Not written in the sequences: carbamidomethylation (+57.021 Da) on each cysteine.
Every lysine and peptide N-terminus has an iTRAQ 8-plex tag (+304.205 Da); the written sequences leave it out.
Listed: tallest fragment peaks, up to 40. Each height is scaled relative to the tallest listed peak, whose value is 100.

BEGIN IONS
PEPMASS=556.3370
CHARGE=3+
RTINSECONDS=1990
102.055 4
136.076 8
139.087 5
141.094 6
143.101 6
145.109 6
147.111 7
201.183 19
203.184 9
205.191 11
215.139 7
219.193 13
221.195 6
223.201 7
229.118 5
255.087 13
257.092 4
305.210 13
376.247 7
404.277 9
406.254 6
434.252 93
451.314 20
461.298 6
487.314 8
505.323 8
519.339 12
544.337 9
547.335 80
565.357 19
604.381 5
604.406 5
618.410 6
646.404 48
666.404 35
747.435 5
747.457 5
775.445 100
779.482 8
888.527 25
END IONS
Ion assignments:
102.055: immonium E
215.139: int(IT)
229.118: int(VE)
305.210: intact tag
406.254: a1
434.252: b1
451.314: y1
519.339: a2
547.335: b2
565.357: y2
618.410: a3
646.404: b3
666.404: y3
775.445: b4
779.482: y4
888.527: b5
Best candidate: EIVEIITNK (0.99)
Molecular formula: C61[13C]14H131N17[15N]2O22 | Monoisotopic mass: 1666.0126 Da | Mass error: -14.1 ppm | Share of listed intensity explained: 72% | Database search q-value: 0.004 | Precursor neutral mass: 1665.989 Da

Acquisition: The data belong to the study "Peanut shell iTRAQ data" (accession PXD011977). The origin of the sample is Arachis hypogaea. Conditions of this sample: run type: fraction series; material: shell; extract: high-pH reversed-phase peptide fraction; itraq channels: mixed treatment conditions. Protease for the digest: trypsin. Note that the instrument was TripleTOF 5600.